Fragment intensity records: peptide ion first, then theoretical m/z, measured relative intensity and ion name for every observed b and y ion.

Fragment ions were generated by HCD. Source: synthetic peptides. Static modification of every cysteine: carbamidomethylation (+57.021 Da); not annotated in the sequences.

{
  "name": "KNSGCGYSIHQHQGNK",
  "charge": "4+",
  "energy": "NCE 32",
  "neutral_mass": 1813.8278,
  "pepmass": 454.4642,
  "data": [[147.113, 1333, "y1"], [194.103, 500, "b4^2+"], [243.145, 1000, "b2"], [261.156, 1166, "y2"], [274.118, 167, "b5^2+"], [283.476, 500, "y7^3+"], [292.151, 167, "y5^2+"], [318.177, 2666, "y3"], [321.170, 333, "y8^3+"], [330.177, 833, "b3"], [350.181, 666, "y9^3+"], [356.180, 167, "y6^2+"], [387.199, 2666, "b4"], [404.535, 500, "y10^3+"], [424.710, 9999, "y7^2+"], [446.236, 1833, "y4"], [476.886, 333, "y12^3+"], [481.252, 2666, "y8^2+"], [524.768, 9999, "y9^2+"], [547.229, 1000, "b5"], [552.748, 333, "b10^2+"], [583.295, 3332, "y5"], [604.251, 4834, "b6"], [606.299, 2834, "y10^2+"], [616.777, 333, "b11^2+"], [634.810, 5165, "y11^2+"], [711.353, 2500, "y6"], [714.826, 666, "y12^2+"], [743.336, 500, "y13^2+"], [767.314, 833, "b7"], [848.412, 3166, "y7"], [854.346, 500, "b8"], [961.496, 333, "y8"], [1048.528, 500, "y9"]]
}

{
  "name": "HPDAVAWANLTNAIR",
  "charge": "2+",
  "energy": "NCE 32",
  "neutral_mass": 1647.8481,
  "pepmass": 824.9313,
  "data": [[175.119, 1899, "y1"], [235.119, 9999, "b2"], [288.203, 200, "y2"], [350.146, 600, "b3"], [359.240, 300, "y3"], [421.183, 1200, "b4"], [473.283, 400, "y4"], [520.251, 1000, "b5"], [574.331, 700, "y5"], [591.289, 800, "b6"], [687.415, 600, "y6"], [756.402, 1100, "y14^2+"], [777.368, 400, "b7"], [801.458, 2099, "y7"], [848.405, 300, "b8"], [872.495, 4199, "y8"], [962.448, 200, "b9"], [1058.574, 5297, "y9"], [1129.611, 7001, "y10"], [1228.680, 2099, "y11"], [1290.623, 100, "b12"], [1299.717, 6401, "y12"], [1414.744, 5497, "y13"], [1474.744, 100, "b14"], [1511.797, 4099, "y14"]]
}

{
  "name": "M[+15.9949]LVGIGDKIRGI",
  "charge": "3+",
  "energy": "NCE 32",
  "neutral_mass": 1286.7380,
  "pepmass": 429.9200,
  "data": [[132.102, 200, "y1"], [189.123, 200, "y2"], [261.127, 1000, "b2"], [293.705, 1700, "y5^2+"], [345.224, 2900, "y3"], [351.219, 900, "y6^2+"], [360.195, 700, "b3"], [379.730, 5200, "y7^2+"], [417.217, 200, "b4"], [436.272, 2500, "y8^2+"], [458.309, 7299, "y4"], [464.782, 9999, "y9^2+"], [514.317, 5898, "y10^2+"], [570.859, 700, "y11^2+"], [586.404, 3798, "y5"], [701.430, 1500, "y6"], [758.452, 7201, "y7"], [871.536, 500, "y8"], [928.557, 1999, "y9"]]
}

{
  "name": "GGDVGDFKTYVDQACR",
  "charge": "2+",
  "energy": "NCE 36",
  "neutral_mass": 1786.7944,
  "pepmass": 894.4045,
  "data": [[115.050, 300, "b2"], [175.119, 1300, "y1"], [230.077, 4499, "b3"], [329.146, 700, "b4"], [335.150, 600, "y2"], [406.187, 600, "y3"], [501.194, 700, "b6"], [534.245, 6098, "y4"], [570.777, 300, "y9^2+"], [644.311, 200, "y10^2+"], [648.262, 500, "b7"], [649.272, 2500, "y5"], [730.335, 300, "y12^2+"], [748.341, 2199, "y6"], [877.405, 300, "b9"], [911.404, 5200, "y7"], [1012.452, 9999, "y8"], [1140.547, 3300, "y9"], [1287.615, 1999, "y10"], [1402.642, 300, "y11"], [1459.663, 1600, "y12"]]
}